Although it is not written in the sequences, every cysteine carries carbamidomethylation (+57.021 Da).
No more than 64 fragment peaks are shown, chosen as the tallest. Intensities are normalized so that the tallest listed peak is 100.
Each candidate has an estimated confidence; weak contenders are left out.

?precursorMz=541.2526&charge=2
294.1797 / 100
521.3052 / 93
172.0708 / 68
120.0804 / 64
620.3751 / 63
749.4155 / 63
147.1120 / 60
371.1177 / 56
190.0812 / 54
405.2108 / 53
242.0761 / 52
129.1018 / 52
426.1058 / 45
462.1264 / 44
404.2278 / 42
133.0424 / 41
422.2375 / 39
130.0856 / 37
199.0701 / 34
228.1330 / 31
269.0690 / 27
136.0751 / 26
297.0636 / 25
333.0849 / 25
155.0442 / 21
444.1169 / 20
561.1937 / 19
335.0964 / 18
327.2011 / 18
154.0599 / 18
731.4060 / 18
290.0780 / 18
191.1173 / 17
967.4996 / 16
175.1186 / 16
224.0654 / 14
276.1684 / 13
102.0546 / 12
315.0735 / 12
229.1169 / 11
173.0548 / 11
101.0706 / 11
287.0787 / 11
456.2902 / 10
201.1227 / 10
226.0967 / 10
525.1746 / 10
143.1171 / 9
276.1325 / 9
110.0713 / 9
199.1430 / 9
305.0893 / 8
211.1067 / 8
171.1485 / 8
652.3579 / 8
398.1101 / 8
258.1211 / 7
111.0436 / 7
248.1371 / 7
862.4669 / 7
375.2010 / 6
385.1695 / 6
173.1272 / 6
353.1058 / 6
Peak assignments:
- Imm-Q, 101.0706
- Imm-E, 102.0546
- Imm-F, 120.0804
- y1-H2O, 129.1018
- y1-NH3, 130.0856
- Imm-C(cam), 133.0424
- y1, 147.1120
- b2-H2O, 155.0442
- internal VV-CO, 171.1485
- b2, 173.0548
- internal VV, 199.1430
- internal EV-CO, 201.1227
- internal EV-H2O, 211.1067
- internal VQ, 228.1330
- internal EV, 229.1169
- internal QF-CO, 248.1371
- internal QF, 276.1325
- y2-H2O, 276.1684
- internal CE, 290.0780
- y2, 294.1797
- a3, 305.0893
- b3-H2O, 315.0735
- internal VVQ, 327.2011
- b3, 333.0849
- internal VQF, 375.2010
- y3-H2O, 404.2278
- y3-NH3, 405.2108
- y3, 422.2375
- b4-H2O, 444.1169
- b4, 462.1264
- y4, 521.3052
- b5, 561.1937
- y5, 620.3751
- y6-H2O, 731.4060
- y6, 749.4155
Candidates, best first: {"[Formyl]-SGCEVVQFK": "strong, 90%"}
Elemental formula: C46H72N12O16S
Explained intensity: 64%
Bonds covered: 7 of 8
Protein's organism: Dictyostelium discoideum
Observed mass: 1080.491 Da
Residues the ladder does not order: S1-G2

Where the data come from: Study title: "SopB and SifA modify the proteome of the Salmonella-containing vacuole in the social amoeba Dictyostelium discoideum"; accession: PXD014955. Species listed for the study: Dictyostelium discoideum and Salmonella enterica subsp. enterica serovar Typhimurium str. 14028S. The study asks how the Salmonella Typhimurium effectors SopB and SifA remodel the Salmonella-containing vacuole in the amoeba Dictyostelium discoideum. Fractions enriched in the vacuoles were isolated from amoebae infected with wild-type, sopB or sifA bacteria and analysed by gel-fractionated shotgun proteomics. Conditions of this sample: fraction: gel slice 6. Digestion protease: trypsin. Run on Q Exactive, fragmented with HCD.